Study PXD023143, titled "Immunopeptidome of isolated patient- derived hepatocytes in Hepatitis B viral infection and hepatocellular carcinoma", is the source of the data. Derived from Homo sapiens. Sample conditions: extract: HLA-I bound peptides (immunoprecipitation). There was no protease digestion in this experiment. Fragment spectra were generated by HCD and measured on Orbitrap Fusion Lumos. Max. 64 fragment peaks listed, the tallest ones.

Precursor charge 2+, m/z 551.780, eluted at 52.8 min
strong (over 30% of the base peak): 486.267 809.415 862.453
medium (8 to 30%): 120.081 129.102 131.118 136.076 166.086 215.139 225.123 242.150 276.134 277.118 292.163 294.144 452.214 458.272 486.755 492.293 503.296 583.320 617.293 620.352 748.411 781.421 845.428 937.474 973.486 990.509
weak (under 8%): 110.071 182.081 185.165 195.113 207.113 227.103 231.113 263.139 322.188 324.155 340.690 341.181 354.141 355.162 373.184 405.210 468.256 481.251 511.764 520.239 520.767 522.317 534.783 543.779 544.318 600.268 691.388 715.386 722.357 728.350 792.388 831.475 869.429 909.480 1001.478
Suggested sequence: RESLPPEQF (confident, 99%)
Modifications: none; Molecular formula: C49H75N13O16; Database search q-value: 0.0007; Source protein: Peroxisomal biogenesis factor 19 (PEX19, P40855)
Assigned peaks: 166.086 = y1; 294.144 = y2; 520.239 = y4; 617.293 = y5; 373.184 = b3; 486.267 = b4; 583.320 = b5; 292.163 = b5++; 340.690 = b6++; 809.415 = b7; 405.210 = b7++; 937.474 = b8; 276.134 = y2-H2O; 277.118 = y2-NH3; 600.268 = y5-NH3; 468.256 = b4-H2O; 792.388 = b7-NH3; 458.272 = a4; 781.421 = a7; 909.480 = a8; 195.113 = internal PP; 227.103 = internal PE; 324.155 = internal PPE; 355.162 = internal PEQ; 452.214 = internal PPEQ; 120.081 = immonium F
Further peaks fit a co-eluting peptide: IQNGAQGIRF (2+, m/z 552.30): 242.150 = b2; 322.188 = y2; 492.293 = y4; 620.352 = y5; 691.388 = y6; 748.411 = y7; 862.453 = y8; 990.509 = y9